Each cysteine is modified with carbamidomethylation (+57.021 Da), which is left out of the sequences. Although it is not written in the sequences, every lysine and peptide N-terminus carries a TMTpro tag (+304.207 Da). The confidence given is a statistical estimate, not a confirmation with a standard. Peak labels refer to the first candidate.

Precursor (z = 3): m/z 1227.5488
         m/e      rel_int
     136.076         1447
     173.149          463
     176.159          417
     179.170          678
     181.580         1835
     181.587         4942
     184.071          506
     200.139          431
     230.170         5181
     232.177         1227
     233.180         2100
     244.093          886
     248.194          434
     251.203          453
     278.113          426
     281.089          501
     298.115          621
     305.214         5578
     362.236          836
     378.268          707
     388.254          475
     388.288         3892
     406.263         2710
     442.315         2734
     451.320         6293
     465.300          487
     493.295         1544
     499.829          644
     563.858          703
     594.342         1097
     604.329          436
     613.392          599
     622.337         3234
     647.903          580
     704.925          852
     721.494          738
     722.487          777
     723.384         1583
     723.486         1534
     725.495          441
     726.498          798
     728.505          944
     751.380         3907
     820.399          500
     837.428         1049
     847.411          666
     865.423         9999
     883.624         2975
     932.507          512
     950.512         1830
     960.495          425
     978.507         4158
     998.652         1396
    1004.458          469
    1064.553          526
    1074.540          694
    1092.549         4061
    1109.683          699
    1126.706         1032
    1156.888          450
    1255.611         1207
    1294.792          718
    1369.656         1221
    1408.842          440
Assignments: 451.320 -> y1, 883.624 -> y2, 442.315 -> y2++, 998.652 -> y3, 499.829 -> y3++, 1126.706 -> y4, 563.858 -> y4++, 613.392 -> y5++, 406.263 -> b1, 493.295 -> b2, 622.337 -> b3, 751.380 -> b4, 865.423 -> b5, 978.507 -> b6, 1092.549 -> b7, 1255.611 -> b8, 1369.656 -> b9, 1109.683 -> y4-NH3, 1294.792 -> y6-H3PO4, 647.903 -> y6-H3PO4++, 1408.842 -> y7-H3PO4, 704.925 -> y7-H3PO4++, 604.329 -> b3-H2O, 847.411 -> b5-H2O, 960.495 -> b6-H2O, 1074.540 -> b7-H2O, 378.268 -> a1, 465.300 -> a2, 594.342 -> a3, 723.384 -> a4, 837.428 -> a5, 950.512 -> a6, 1064.553 -> a7, 244.093 -> EN internal, 278.113 -> NY internal, 136.076 -> imm. Y, 305.214 -> tag ion
Candidate: TSEENINYNS(+79.97)NNS(+79.97)NENS(+79.97)VQDKK
Reliability: 0.90
Runners-up: none close
Modifications: phosphorylation on S10, phosphorylation on S13 and phosphorylation on S17; Molecular formula: C124[13C]21H236N35[15N]6O63P3; Cleavages seen: 14 of 21; Neutral mass: 3679.625 Da

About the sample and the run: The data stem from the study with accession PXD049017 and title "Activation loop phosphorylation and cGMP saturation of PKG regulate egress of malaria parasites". Sample species: Plasmodium falciparum 3D7. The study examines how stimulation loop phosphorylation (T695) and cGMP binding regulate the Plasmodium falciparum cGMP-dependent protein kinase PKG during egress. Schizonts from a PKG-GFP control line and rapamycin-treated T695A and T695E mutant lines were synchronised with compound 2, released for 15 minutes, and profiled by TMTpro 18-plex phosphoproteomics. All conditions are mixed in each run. Sample conditions: strain: 3D7; material: schizonts; treatment: compound 2 for 2 h then washout for 15 min; extract: phosphopeptides (SMOAC TiO2 and Fe-NTA), high pH reversed-phase fraction; tmt mix: PKG-GFP control, pkg T695A and pkg T695E lines (rapamycin treated), 3 biological x 2 technical replicates; fraction: 4. Protease used: trypsin. Spectra were recorded on Orbitrap Eclipse using HCD fragmentation.